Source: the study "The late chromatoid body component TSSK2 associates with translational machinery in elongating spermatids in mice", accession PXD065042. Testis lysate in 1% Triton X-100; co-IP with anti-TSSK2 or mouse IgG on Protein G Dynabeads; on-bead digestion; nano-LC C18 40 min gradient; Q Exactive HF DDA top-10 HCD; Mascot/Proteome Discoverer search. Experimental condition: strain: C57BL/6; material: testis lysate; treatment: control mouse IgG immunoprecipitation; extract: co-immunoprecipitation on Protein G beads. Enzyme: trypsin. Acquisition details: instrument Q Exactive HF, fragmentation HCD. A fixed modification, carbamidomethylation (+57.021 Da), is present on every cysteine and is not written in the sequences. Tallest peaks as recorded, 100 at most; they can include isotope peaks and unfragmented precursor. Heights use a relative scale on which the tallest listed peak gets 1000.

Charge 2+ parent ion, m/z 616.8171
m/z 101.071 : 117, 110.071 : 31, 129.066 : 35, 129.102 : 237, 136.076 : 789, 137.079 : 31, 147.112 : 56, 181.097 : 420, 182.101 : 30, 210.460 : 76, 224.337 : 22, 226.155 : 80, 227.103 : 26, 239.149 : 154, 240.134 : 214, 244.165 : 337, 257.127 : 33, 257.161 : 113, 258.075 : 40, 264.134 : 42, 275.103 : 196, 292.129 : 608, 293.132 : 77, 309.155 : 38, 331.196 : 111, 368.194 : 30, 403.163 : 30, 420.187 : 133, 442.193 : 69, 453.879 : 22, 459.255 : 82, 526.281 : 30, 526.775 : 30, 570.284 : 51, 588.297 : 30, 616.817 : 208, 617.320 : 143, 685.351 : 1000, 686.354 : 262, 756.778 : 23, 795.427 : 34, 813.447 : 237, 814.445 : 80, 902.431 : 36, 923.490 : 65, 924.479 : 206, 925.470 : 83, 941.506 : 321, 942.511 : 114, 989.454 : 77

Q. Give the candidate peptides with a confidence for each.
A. {"YQQKPEQSPK": "high, 99%"}

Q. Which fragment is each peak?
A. 147.11 = y_1, 244.17 = y_2, 331.20 = y_3, 459.26 = y_4, 588.30 = y_5, 685.35 = y_6, 813.45 = y_7, 941.51 = y_8, 292.13 = b_2, 420.19 = b_3, 902.43 = b_7, 989.45 = b_8, 129.10 = y_1-18, 226.16 = y_2-18, 570.28 = y_5-18, 795.43 = y_7-18, 923.49 = y_8-18, 924.48 = y_8-17, 526.28 = y_9-18^2+, 526.78 = y_9-17^2+, 275.10 = b_2-17, 403.16 = b_3-17, 264.13 = a_2, 616.82 = precursor^2+, 227.10 = PE internal, 257.16 = QK internal, 442.19 = PEQS internal, 101.07 = immonium Q, 136.08 = immonium Y, 137.08 = immonium Y isotope, 293.13 = b_2 isotope, 617.32 = precursor^2+ isotope, 686.35 = y_6 isotope, 814.45 = y_7 isotope, 942.51 = y_8 isotope

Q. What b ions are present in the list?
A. b2, b3, b7 and b8.

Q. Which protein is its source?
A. Ig kappa chain V-V region MOPC 21 (P01634), residues 65 to 74 (not unique: other genes encoding it, 2).

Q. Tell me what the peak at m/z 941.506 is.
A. The ion y_8 gives the peak at m/z 941.506; it corresponds to the last 8 residues (QKPEQSPK), charge 1+.

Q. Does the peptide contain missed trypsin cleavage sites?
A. Count: 0.